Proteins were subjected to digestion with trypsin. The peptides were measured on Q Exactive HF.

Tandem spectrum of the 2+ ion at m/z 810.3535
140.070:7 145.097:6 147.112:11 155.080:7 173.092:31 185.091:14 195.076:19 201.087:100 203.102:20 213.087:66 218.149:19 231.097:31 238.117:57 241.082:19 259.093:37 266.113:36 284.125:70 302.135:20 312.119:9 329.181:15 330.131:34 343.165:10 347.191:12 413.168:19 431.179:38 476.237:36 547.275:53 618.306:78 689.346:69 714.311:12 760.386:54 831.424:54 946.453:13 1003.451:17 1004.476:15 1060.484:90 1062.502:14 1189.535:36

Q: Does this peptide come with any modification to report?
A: No, there is none to report.

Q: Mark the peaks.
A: [(147.112, "y_1"), (218.149, "y_2"), (347.191, "y_3"), (476.237, "y_4"), (547.275, "y_5"), (618.306, "y_6"), (689.346, "y_7"), (760.386, "y_8"), (831.424, "y_9"), (946.453, "y_10"), (1003.451, "y_11"), (1060.484, "y_12"), (1189.535, "y_13"), (231.097, "b_2"), (302.135, "b_3"), (431.179, "b_4"), (329.181, "y_3-H2O"), (213.087, "b_2-H2O"), (284.125, "b_3-H2O"), (413.168, "b_4-H2O"), (203.102, "a_2"), (145.097, "int. TA-CO"), (155.080, "int. TA-H2O"), (173.092, "int. TA"), (201.087, "int. AE"), (241.082, "int. EE-H2O"), (259.093, "int. EE"), (312.119, "int. AEE-H2O"), (330.131, "int. AEE")]

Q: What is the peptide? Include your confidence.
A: ETAEEGGDAAAAAEEAK, probability 99%